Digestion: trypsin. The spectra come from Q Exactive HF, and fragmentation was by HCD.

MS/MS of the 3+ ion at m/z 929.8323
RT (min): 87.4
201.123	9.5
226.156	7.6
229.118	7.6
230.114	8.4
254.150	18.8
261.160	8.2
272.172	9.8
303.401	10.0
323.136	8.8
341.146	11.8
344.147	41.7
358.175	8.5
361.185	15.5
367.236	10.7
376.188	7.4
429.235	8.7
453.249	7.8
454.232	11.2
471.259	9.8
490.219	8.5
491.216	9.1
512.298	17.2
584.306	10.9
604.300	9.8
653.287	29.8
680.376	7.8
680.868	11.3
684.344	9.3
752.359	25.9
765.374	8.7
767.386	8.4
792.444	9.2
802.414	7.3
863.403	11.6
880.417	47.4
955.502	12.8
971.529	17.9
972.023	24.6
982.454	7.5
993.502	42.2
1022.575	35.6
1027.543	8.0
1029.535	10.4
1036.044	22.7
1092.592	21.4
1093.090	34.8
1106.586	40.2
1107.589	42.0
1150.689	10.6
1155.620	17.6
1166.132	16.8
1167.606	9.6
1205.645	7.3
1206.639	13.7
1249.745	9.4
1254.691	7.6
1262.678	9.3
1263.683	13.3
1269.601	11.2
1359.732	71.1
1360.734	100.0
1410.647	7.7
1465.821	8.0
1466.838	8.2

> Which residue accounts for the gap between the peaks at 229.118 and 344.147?
Difference 115.029, in line with aspartate (D) (residue mass 115.027).

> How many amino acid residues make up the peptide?
The peptide is 24 residues long.

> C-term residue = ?
Arginine, i.e. R.

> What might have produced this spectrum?
  LDDLFLESFEITDVKPLKGDHLSR (prob. 99%)

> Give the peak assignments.
a2 201.123
b2 229.118
b3 344.147
internal DLF 376.188
internal ITDV 429.235
internal DDLF 491.216
y4 512.298
b5 604.300
y6 684.344
y17(2+) 971.529
y17(2+) isotope 972.023
y9 1022.575
y18-NH3(2+) 1027.543
y18(2+) 1036.044
y19(2+) 1092.592
y19(2+) isotope 1093.090
y10 1150.689
y20(2+) 1166.132
y11 1249.745
b22(2+) 1263.683
y13 1465.821

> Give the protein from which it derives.
RNA-binding protein PNO1 (PNO1, Q9NRX1), residues 155 to 178.